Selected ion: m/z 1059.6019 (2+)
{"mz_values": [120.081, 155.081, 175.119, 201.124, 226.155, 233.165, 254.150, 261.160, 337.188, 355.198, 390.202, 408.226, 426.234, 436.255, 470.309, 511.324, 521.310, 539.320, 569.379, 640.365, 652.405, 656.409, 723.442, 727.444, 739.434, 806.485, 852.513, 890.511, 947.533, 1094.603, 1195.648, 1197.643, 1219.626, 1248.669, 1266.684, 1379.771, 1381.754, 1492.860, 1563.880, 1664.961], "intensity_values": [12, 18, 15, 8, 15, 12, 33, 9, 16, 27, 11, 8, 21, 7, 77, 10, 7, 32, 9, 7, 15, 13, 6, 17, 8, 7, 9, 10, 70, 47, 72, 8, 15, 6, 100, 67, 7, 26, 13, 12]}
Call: VTPGVTALLATFGYASVPVVR
How sure: firm
Lower-ranked matches: -
Modified residues: none | Elemental formula: C99H160N24O27 | Mass error: +0.4 ppm | Backbone bonds with an ion: 15 of 20 | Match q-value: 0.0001 | Organism: Bacillus subtilis
Peak labels:
* 120.081 = imm. F
* 155.081 = internal-PG
* 175.119 = y1+
* 201.124 = b2+
* 254.150 = internal-PGV
* 337.188 = b4-H2O+
* 355.198 = b4+
* 426.234 = internal-PGVTA
* 436.255 = b5-H2O+
* 470.309 = y4+
* 539.320 = internal-PGVTAL
* 569.379 = y5+
* 656.409 = y6+
* 727.444 = y7+
* 739.434 = b8+
* 852.513 = b9+
* 890.511 = y8+
* 947.533 = y9+
* 1094.603 = y10+
* 1195.648 = y11+
* 1248.669 = y12-H2O+
* 1266.684 = y12+
* 1379.771 = y13+
* 1492.860 = y14+
* 1563.880 = y15+

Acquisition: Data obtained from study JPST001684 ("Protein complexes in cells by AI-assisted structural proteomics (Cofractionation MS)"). The sample was obtained from Bacillus subtilis subsp. subtilis str. 168. Recorded for this sample: strain: 168. Digestion enzyme: trypsin. Data were collected on Q Exactive.